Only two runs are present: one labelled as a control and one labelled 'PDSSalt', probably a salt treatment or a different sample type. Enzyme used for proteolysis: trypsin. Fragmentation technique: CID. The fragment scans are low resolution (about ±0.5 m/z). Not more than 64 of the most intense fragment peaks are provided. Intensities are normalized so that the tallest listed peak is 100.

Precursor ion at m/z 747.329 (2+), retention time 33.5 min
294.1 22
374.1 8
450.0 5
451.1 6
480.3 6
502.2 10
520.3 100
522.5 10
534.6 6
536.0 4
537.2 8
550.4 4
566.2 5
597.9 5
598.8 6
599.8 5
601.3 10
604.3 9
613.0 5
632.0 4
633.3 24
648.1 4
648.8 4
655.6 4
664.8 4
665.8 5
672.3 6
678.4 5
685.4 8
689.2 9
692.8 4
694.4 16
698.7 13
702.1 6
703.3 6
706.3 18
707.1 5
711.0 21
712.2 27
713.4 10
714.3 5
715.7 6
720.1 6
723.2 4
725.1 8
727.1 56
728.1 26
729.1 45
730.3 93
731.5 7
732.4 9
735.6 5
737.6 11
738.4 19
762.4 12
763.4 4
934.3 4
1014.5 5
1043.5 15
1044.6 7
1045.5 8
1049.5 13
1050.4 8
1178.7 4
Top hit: VESEN(deam)GDGPAGGFTR
Confidence: 0.70
Neutral mass: 1492.643 Da
Ions assigned:
294.1 22 ?
374.1 8 ?
450.0 5 ?
451.1 6 ?
480.3 6 y4
502.2 10 ?
520.3 100 y5-17
522.5 10 ?
534.6 6 ?
536.0 4 ?
537.2 8 y5
550.4 4 ?
566.2 5 ?
597.9 5 ?
598.8 6 ?
599.8 5 ?
601.3 10 ?
604.3 9 ?
613.0 5 ?
632.0 4 ?
633.3 24 y13^2
648.1 4 ?
648.8 4 ?
655.6 4 ?
664.8 4 ?
665.8 5 ?
672.3 6 ?
678.4 5 ?
685.4 8 ?
689.2 9 ?
692.8 4 ?
694.4 16 ?
698.7 13 ?
702.1 6 ?
703.3 6 ?
706.3 18 ?
707.1 5 ?
711.0 21 ?
712.2 27 ?
713.4 10 ?
714.3 5 ?
715.7 6 ?
720.1 6 ?
723.2 4 ?
725.1 8 ?
727.1 56 ?
728.1 26 ?
729.1 45 ?
730.3 93 ?
731.5 7 ?
732.4 9 b7
735.6 5 ?
737.6 11 ?
738.4 19 precursor-18^2
762.4 12 y8
763.4 4 y8 M+1
934.3 4 ?
1014.5 5 b11
1043.5 15 a12
1044.6 7 ?
1045.5 8 ?
1049.5 13 y11
1050.4 8 y11 M+1
1178.7 4 y12